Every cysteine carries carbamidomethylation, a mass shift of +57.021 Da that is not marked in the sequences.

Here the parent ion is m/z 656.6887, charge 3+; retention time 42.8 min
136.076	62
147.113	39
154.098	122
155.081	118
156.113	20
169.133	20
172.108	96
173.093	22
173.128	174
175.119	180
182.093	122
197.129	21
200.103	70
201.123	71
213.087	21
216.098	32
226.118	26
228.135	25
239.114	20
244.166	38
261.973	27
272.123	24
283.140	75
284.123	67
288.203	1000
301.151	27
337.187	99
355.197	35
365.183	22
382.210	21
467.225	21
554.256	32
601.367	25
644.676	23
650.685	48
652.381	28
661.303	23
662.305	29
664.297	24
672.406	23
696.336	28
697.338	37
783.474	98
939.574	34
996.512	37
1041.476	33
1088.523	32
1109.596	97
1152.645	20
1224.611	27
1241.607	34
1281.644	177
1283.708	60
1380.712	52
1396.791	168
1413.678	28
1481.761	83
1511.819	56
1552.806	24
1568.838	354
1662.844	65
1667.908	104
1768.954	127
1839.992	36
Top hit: QATVGDINTERPGLLDLR (99%)
Theoretical neutral mass: 1967.0436 Da; Explained intensity: 70%; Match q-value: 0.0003; Neutral mass: 1967.044 Da
Peaks accounted for:
155.081 int. PG
172.108 a2
173.093 int. AT
173.128 int. TV-CO
175.119 y1
182.093 b2-H2O
200.103 b2
201.123 int. TV
216.098 int. NT
228.135 int. IN
272.123 int. VGD
283.140 b3-H2O
284.123 b3-NH3
288.203 y2
301.151 b3
382.210 b4-H2O
554.256 b6-H2O
650.685 precursor-H2O^3
783.474 y7
939.574 y8
1152.645 y10-NH3
1283.708 y11
1396.791 y12
1511.819 y13
1568.838 y14
1662.844 b16-H2O
1667.908 y15
1768.954 y16
1839.992 y17

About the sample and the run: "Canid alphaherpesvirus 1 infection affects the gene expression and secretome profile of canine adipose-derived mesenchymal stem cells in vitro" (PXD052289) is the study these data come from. The material is from Canis lupus familiaris. Cleavage enzyme: trypsin. Spectra were acquired on Q Exactive Plus.